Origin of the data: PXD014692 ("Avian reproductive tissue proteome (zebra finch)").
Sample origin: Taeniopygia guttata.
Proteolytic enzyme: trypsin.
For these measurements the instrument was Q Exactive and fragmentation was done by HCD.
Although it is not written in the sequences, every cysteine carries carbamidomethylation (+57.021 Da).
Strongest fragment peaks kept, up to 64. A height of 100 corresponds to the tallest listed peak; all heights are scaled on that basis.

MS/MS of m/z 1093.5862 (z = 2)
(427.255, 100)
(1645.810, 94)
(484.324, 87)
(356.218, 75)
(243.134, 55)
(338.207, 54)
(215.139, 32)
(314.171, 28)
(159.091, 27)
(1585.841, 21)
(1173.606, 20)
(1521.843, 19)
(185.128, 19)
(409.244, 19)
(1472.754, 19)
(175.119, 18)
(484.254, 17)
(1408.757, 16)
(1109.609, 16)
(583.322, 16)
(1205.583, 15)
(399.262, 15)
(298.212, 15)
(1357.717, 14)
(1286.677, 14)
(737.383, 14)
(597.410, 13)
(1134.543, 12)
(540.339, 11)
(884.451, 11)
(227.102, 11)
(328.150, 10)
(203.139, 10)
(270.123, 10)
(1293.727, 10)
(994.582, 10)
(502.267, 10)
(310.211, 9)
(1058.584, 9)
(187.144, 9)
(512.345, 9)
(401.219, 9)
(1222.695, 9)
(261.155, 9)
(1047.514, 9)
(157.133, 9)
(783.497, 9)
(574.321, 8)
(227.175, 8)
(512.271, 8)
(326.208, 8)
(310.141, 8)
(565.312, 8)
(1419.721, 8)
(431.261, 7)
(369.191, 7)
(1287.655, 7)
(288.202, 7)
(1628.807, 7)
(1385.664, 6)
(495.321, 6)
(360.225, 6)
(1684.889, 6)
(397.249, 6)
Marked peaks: 175.119 y1, 288.202 y2, 484.324 y4, 597.410 y5, 783.497 y6, 1058.584 y8, 1173.606 y9, 1286.677 y10, 1357.717 y11, 1472.754 y12, 1585.841 y13, 1684.889 y14, 215.139 b2, 401.219 b3, 502.267 b4, 994.582 y8-CH4SO, 1109.609 y9-CH4SO, 1222.695 y10-CH4SO, 1293.727 y11-CH4SO, 1408.757 y12-CH4SO, 1521.843 y13-CH4SO, 484.254 b4-H2O, 583.322 b5-H2O, 1385.664 b12-H2O, 187.144 a2, 310.211 internal LPV, 159.091 imm(W)
Top candidate: TLWTVLDAIDQM(ox)WLPVIR
Confidence: 0.99
Could also be: none
Mods: oxidation on M12
Formula: C102H160N24O27S
Monoisotopic mass: 2185.1605 Da
Intensity explained: 39%
Cleavages seen: 14 of 17
Protein: Phosphoglycerate mutase (PGAM1, A0A674GF09)
Location: 67-84
Species: Taeniopygia guttata
Observed mass: 2185.158 Da
Order taken from the database: T1-L2, Q11-M12, P15-V16